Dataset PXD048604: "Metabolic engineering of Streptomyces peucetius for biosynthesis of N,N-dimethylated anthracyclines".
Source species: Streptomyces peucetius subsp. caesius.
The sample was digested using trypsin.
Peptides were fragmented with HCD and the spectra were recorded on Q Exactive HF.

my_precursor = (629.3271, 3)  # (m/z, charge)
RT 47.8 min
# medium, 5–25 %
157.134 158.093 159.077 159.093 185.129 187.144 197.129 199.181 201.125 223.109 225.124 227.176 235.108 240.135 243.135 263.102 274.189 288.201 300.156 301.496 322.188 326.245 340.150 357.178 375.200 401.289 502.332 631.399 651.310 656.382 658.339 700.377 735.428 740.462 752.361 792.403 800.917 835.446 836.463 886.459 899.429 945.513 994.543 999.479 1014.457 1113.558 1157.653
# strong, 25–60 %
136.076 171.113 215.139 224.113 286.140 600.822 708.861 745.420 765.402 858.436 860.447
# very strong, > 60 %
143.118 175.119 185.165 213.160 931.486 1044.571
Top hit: AVDALTDALNERIEAER (99%)
Mods: none | Formula: C78H132N24O30 | Calculated monoisotopic mass: 1884.9541 Da | Mass error: +2.8 ppm | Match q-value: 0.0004 | Protein match: histidine kinase (OGH68_20600, A0ABY6I9U9) | Protein positions: 202-218
Fragment matches: 175.12 y(1), 143.12 a(2), 600.82 y(10)^2, 858.44 y(15)^2, 708.86 y(12)^2, 286.14 b(3), 171.11 b(2), 765.40 y(13)^2, 800.92 y(14)^2, 300.16 int. DAL, 658.34 y(11)^2, 158.09 y(1)-17, 375.20 y(3), 792.40 y(14)-17^2, 999.48 y(8)-17, 1113.56 b(11), 357.18 b(4)